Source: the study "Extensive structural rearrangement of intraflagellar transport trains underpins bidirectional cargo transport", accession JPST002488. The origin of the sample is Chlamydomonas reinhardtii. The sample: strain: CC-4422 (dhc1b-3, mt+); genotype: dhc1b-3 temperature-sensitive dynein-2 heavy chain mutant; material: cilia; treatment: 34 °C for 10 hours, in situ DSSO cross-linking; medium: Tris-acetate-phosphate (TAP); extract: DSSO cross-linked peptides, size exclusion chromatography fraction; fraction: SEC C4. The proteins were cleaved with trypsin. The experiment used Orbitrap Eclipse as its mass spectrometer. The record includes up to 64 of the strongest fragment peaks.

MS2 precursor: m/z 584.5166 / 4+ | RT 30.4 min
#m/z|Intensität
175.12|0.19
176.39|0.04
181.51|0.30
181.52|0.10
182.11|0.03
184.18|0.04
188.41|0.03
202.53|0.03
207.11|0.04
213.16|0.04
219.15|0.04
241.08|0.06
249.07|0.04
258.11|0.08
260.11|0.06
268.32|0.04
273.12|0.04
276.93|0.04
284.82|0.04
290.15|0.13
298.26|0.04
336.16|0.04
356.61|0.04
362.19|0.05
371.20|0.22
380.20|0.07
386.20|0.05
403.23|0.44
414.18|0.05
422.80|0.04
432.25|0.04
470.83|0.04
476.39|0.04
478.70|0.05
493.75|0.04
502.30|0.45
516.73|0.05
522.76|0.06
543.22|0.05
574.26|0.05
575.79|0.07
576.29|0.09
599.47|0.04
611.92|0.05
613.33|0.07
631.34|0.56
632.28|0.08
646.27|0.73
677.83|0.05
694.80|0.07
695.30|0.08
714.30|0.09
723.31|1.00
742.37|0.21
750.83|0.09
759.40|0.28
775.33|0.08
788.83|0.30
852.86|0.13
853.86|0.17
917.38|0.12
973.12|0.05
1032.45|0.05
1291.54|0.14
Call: YATTHREGDMEPGMQEVLDR (confidence 0.99)
PTMs: none | Elemental formula: C96H151N29O35S2 | Monoisotopic mass: 2334.0369 Da | Precursor mass error: +0.2 ppm | Backbone bonds with an ion: 11 of 19 | From protein: Uncharacterized protein (CHLRE_02g091900v5, A0A2K3E1D8) | Position in protein: 835-854 | Residues whose order the peaks leave open: Y1-T3, T4-H5, R6-E11
Fragment assignments: 723.31 b13²⁺, 646.27 b11²⁺, 631.34 y5, 502.30 y4, 403.23 y3, 788.83 b14²⁺, 759.40 y6, 371.20 y6-H2O²⁺, 742.37 y6-NH3, 175.12 y1, 1291.54 b11, 852.86 b15²⁺, 290.15 y2, 917.38 b16²⁺, 714.30 b13-H2O²⁺, 258.11 internal QE, 695.30 b12²⁺ M+1, 380.20 y6²⁺, 613.33 y5-H2O, 694.80 b12²⁺, 522.76 y9²⁺, 260.11 internal MQ, 414.18 internal PGMQ, 611.92 b16³⁺, 543.22 internal PGMQE, 574.26 b5, 386.20 y3-NH3, 207.11 a2, 273.12 y2-NH3, 336.16 b3, 213.16 internal VL